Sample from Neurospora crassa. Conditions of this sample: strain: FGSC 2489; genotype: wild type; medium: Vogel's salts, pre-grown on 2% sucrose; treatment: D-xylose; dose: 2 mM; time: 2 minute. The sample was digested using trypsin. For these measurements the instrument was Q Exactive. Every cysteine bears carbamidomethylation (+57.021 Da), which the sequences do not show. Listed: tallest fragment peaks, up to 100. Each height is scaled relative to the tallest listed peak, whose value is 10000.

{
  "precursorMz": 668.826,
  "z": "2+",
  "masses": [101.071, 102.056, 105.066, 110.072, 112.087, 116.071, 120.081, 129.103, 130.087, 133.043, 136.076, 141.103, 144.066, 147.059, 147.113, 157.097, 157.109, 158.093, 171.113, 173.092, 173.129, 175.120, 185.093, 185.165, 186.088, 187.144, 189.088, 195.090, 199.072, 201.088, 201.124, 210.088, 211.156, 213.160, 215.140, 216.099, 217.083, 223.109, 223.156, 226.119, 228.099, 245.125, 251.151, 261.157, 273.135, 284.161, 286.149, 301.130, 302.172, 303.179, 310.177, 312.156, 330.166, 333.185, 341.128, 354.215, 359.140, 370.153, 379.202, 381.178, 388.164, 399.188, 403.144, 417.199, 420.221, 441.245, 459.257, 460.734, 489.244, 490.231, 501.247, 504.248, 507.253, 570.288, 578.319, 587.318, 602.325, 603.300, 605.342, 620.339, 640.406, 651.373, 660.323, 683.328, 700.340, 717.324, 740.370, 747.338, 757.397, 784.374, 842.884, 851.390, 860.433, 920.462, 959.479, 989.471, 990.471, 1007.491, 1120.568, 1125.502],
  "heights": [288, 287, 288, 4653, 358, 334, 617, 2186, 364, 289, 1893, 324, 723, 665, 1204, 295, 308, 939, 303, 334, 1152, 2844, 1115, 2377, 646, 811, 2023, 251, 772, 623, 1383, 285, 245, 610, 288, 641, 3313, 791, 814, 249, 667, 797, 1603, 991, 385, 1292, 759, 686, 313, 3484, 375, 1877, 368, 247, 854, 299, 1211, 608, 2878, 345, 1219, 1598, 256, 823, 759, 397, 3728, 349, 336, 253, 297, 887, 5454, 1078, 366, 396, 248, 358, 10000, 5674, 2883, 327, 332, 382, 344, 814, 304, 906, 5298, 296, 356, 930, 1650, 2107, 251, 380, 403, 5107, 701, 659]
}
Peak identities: [(110.07, "H immonium"), (112.09, "R-NH3 immonium"), (136.08, "Y immonium"), (157.11, "y1-H2O"), (158.09, "y1-NH3"), (173.13, "int. IS-CO"), (175.12, "y1"), (187.14, "int. TI-CO"), (189.09, "a2"), (199.07, "b2-H2O"), (201.12, "int. IS"), (215.14, "int. TI"), (217.08, "b2"), (223.16, "int. HL-CO"), (245.13, "y2-NH3"), (251.15, "int. HL"), (273.14, "int. YH-CO"), (301.13, "int. YH"), (302.17, "a3"), (312.16, "b3-H2O"), (330.17, "b3"), (333.19, "y3"), (370.15, "int. SYH-H2O"), (379.20, "y7^2+"), (388.16, "int. SYH"), (399.19, "b4-H2O"), (417.20, "b4"), (420.22, "y4"), (460.73, "y8^2+"), (489.24, "y5-H2O"), (490.23, "y5-NH3"), (501.25, "int. ISYH"), (504.25, "y9^2+"), (507.25, "y5"), (602.33, "y6-H2O"), (620.34, "y6"), (660.32, "precursor-NH3^2+"), (717.32, "b6"), (740.37, "y7-NH3"), (757.40, "y7"), (920.46, "y8"), (989.47, "y9-H2O"), (990.47, "y9-NH3"), (1007.49, "y9"), (1120.57, "y10")]
Top hit: DTISYHLSSASR
Estimated confidence: confident, 99%
Not ruled out: none
Theoretical neutral mass: 1335.6419 Da
Explained intensity: 55%
Bond coverage: 9 of 11
Source protein: Presequence protease, mitochondrial (NCU11027, V5IP54)
Residues: 617-628
Precursor neutral mass: 1335.637 Da
Stretches of unproven order: D1-T2, A10-S11